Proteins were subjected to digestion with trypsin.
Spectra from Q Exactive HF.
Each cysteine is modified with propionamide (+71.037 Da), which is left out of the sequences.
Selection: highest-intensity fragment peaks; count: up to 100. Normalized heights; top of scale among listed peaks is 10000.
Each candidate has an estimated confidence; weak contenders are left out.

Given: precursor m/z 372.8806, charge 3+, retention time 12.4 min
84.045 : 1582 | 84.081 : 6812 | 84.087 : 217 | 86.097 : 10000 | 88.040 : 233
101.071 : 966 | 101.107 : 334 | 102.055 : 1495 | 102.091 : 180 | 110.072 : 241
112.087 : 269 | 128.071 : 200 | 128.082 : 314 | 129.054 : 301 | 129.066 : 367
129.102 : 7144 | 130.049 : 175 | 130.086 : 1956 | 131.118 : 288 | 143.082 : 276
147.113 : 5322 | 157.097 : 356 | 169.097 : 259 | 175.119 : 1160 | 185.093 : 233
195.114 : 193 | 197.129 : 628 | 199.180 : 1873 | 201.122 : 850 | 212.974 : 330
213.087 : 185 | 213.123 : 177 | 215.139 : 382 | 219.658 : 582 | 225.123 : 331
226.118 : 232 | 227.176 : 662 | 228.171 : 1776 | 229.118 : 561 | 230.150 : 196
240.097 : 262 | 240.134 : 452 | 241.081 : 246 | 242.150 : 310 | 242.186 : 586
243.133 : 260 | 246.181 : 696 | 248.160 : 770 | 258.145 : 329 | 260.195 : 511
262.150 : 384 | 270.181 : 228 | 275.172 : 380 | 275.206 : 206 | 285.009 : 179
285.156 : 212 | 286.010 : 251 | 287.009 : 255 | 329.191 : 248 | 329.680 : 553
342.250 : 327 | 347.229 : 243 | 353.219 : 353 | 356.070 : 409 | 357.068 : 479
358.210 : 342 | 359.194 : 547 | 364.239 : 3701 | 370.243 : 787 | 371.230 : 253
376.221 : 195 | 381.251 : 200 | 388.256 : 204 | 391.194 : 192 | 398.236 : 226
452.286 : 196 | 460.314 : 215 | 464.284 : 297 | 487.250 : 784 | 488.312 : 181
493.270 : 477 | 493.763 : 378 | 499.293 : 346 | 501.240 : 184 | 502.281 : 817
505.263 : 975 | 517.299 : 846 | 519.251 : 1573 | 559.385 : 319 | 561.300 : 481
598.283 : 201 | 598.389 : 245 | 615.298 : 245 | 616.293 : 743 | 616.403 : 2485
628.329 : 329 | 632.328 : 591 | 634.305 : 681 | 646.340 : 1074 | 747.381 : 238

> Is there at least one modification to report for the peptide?
None to report.

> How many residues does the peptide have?
Peptide length = 9 residues.

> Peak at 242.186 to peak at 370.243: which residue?
With a residue mass of 128.059, glutamine (Q) matches the gap of 128.057.

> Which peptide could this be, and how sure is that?
LKQIEEQTK
Confidence: 0.99

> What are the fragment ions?
84.05 imm(E-H2O)
84.08 imm(K-NH3)
86.10 imm(L/I)
101.07 imm(Q)
101.11 imm(K)
102.06 imm(E)
129.10 y1-H2O
130.09 y1-NH3
147.11 y1
230.15 y2-H2O
242.19 b2
248.16 y2
342.25 a3
353.22 b3-NH3
358.21 y3-H2O
359.19 y3-NH3
370.24 b3
376.22 y3
487.25 y4-H2O
493.27 y8-H2O^2
493.76 y8-NH3^2
502.28 y8^2
505.26 y4
616.29 y5-H2O
634.31 y5
747.38 y6
Probable second peptide in the scan: KGVITVK [z=2] - y2 246.18, y3 347.23, y4 460.31, y5 559.39, b6 598.39, y6 616.40